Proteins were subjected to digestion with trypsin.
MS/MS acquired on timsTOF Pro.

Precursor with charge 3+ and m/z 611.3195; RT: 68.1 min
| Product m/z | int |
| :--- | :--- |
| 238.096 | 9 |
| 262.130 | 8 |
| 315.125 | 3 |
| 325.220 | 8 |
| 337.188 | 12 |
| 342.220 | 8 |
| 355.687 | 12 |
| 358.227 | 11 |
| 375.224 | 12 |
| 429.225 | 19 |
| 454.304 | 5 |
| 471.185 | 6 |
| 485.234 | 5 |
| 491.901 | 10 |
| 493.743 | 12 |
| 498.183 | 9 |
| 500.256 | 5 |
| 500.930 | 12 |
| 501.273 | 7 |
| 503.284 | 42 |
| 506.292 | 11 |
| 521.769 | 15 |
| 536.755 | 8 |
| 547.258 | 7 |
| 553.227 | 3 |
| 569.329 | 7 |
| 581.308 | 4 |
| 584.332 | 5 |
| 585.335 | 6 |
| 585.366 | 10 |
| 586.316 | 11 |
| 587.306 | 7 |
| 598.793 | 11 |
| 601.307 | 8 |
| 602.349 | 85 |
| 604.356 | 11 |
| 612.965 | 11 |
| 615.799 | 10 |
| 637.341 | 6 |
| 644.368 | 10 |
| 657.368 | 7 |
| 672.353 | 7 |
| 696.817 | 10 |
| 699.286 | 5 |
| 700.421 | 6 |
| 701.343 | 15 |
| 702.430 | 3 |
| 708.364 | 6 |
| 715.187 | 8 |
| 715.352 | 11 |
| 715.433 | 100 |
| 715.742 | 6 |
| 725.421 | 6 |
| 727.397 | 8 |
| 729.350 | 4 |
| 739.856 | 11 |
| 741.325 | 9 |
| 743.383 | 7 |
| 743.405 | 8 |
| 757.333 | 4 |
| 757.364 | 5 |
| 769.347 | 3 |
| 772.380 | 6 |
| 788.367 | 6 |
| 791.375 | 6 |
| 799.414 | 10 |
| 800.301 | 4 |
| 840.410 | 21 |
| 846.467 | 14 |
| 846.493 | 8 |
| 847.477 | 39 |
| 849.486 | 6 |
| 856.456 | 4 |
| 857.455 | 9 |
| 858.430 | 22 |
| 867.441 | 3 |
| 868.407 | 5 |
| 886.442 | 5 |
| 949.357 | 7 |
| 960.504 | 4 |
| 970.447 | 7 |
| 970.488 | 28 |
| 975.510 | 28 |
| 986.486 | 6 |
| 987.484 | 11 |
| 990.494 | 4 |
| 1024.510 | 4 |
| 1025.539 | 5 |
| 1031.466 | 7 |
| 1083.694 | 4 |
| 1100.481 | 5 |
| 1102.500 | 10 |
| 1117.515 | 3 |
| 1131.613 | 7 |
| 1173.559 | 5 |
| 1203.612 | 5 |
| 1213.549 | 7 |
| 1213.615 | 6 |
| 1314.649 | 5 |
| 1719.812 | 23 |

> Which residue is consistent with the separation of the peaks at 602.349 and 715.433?
The difference is 113.084, which corresponds to leucine or isoleucine (L/I), residue mass 113.084.

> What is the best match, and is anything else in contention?
TKLEAEANEMLVQLDK (99%)

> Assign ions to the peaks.
375.224: y3, 503.284: y4, 602.349: y5, 715.433: y6, 358.227: y6²⁺, 846.467: y7, 975.510: y8, 672.353: b6, 743.383: b7, 429.225: b8²⁺, 986.486: b9, 493.743: b9²⁺, 1117.515: b10, 615.799: b11²⁺, 584.332: y5-H2O, 585.335: y5-NH3, 857.455: y15-NH3²⁺, 325.220: b3-H2O, 840.410: b8-NH3, 485.234: b9-NH3²⁺, 1100.481: b10-NH3, 454.304: internal-LVQL

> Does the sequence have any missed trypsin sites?
No cut occurred after K2, so the count is 1.

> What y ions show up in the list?
y3, y4, y5, y6, y7 and y8.

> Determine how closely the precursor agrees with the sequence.
Theoretical m/z = 611.3205, thus error = -1.7 ppm.

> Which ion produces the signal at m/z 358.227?
The peak at m/z 358.227 comes from y6²⁺, that is, the last 6 residues (LVQLDK), charge 2+.